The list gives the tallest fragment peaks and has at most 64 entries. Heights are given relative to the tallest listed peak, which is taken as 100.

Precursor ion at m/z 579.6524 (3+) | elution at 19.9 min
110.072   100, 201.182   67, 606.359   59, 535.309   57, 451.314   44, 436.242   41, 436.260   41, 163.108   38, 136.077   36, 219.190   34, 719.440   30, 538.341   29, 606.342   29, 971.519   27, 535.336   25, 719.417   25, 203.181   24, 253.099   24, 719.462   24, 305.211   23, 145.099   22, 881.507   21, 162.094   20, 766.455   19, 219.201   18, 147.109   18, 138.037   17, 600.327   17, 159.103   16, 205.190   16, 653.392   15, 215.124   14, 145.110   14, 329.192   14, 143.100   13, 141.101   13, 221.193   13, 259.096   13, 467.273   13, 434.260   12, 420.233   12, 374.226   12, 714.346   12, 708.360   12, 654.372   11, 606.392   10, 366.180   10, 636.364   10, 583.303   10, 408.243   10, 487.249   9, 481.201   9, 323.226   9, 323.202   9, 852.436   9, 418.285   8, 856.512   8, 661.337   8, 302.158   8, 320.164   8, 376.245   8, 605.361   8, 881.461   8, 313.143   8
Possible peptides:
#1 [iTRAQ8plex]-MVAIHDLDSK[iTRAQ8plex] (near certain, 99%)
Bonds covered: 9 of 9
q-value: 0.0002
Fragment assignments: 110.072: Imm-H, 305.211: cleaved tag, 366.180: internal IHD, 408.243: a1, 436.260: b1, 451.314: y1, 481.201: internal HDLD, 535.309: b2, 538.341: y2, 600.327: b8++, 606.359: b3, 636.364: y3-NH3, 653.392: y3, 719.440: b4, 766.455: y4, 856.512: b5, 881.507: y5, 971.519: b6

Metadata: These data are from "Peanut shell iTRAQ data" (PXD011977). Sample origin: Arachis hypogaea. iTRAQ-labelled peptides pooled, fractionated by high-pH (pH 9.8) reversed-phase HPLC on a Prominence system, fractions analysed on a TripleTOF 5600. Conditions of this sample: run type: fraction series; material: shell; extract: high-pH reversed-phase peptide fraction; itraq channels: mixed treatment conditions. Digestion: trypsin. Acquisition instrument: TripleTOF 5600.